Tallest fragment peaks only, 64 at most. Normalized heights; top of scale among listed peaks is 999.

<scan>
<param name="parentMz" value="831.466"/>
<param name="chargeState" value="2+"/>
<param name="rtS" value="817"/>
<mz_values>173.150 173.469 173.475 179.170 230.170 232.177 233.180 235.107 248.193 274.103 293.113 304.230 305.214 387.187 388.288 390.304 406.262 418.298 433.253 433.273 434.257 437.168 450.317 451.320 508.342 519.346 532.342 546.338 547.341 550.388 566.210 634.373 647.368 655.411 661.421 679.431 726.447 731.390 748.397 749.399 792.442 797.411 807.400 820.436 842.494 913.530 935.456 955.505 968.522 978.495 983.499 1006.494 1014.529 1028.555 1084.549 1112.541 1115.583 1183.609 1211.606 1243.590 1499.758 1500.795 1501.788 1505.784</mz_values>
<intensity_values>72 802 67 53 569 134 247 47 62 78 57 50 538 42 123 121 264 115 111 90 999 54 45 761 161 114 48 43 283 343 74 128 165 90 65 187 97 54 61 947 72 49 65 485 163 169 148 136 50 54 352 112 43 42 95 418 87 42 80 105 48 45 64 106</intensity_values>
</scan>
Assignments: y1 at 451.32 | y2 at 550.39 | y3 at 679.43 | y4 at 842.49 | y5 at 913.53 | y6 at 1028.56 | y7 at 1115.58 | b1 at 434.26 | b2 at 547.34 | b3 at 634.37 | b4 at 749.40 | b5 at 820.44 | b6 at 983.50 | b7 at 1112.54 | b8 at 1211.61 | y3-18 at 661.42 | b4-18 at 731.39 | a1 at 406.26 | a2 at 519.35 | a5 at 792.44 | a6 at 955.51 | a7 at 1084.55 | a8 at 1183.61 | internal AY at 235.11 | internal SDA at 274.10 | internal YE at 293.11 | internal ISDA at 387.19 | internal SDAY at 437.17 | tag ion at 305.21
Match: [iTRAQ8plex]-EISDAYEVK[iTRAQ8plex]
Posterior probability: 0.99
PTMs: an iTRAQ 8-plex tag on the N-terminus and an iTRAQ 8-plex tag on K9
Molecular formula: C60[13C]14H120N16[15N]2O24
Matched intensity: 62%
Backbone bonds with an ion: 8 of 8
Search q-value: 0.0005
Protein's organism: Saccharomyces cerevisiae

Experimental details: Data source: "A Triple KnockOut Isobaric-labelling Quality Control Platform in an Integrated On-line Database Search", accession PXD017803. The biological source of the sample is Saccharomyces cerevisiae. The study presents a quality control platform for isobaric-tag (TMTpro) quantification built on a Triple Knock-Out yeast digest standard, in which knockout channels reveal ratio compression from ion interference. Labelled standard digests are acquired with different acquisition methods to compare interference and instrument performance. Yeast digests labelled with TMTpro following the SL-TMT protocol; analysed on Orbitrap Fusion/Fusion Lumos by real-time search SPS-MS3 or high-resolution MS2. Digested with trypsin. Fragmentation method: HCD.